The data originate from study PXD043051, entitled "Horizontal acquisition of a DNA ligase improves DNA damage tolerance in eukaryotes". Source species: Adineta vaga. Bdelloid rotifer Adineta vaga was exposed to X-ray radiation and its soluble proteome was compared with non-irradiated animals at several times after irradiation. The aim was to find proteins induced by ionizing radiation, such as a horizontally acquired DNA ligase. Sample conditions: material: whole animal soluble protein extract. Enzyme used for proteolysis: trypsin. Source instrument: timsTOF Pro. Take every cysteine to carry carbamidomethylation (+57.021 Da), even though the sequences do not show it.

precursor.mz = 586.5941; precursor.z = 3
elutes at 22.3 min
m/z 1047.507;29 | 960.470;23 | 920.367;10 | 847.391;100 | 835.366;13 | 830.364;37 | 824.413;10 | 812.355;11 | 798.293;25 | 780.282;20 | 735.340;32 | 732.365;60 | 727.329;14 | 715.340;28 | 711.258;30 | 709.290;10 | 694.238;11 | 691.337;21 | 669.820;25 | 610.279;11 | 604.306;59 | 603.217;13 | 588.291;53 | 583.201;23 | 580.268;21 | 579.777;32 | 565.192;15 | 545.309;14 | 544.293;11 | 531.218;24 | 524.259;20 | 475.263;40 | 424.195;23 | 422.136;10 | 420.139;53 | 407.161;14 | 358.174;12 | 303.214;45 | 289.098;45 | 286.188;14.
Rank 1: CQMYQSIDQEGDK(fo)K - 75% / another sequence or form - 25%
Fragment ions:
m/z 1047.507;29 = y9 | 960.470;23 = y8 | 920.367;10 = none | 847.391;100 = y7 | 835.366;13 = none | 830.364;37 = y7-17 | 824.413;10 = none | 812.355;11 = none | 798.293;25 = b6 | 780.282;20 = b6-18 | 735.340;32 = y12(2+) | 732.365;60 = y6 | 727.329;14 = none | 715.340;28 = y6-17 | 711.258;30 = b5 | 709.290;10 = none | 694.238;11 = b5-17 | 691.337;21 = none | 669.820;25 = y11(2+) | 610.279;11 = none | 604.306;59 = y5 | 603.217;13 = none | 588.291;53 = y10(2+) | 583.201;23 = b4 | 580.268;21 = none | 579.777;32 = y10-17(2+) | 565.192;15 = b4-18 | 545.309;14 = none | 544.293;11 = none | 531.218;24 = none | 524.259;20 = y9(2+) | 475.263;40 = y4 | 424.195;23 = y7(2+) | 422.136;10 = none | 420.139;53 = b3 | 407.161;14 = none | 358.174;12 = y6-17(2+) | 303.214;45 = none | 289.098;45 = b2 | 286.188;14 = none.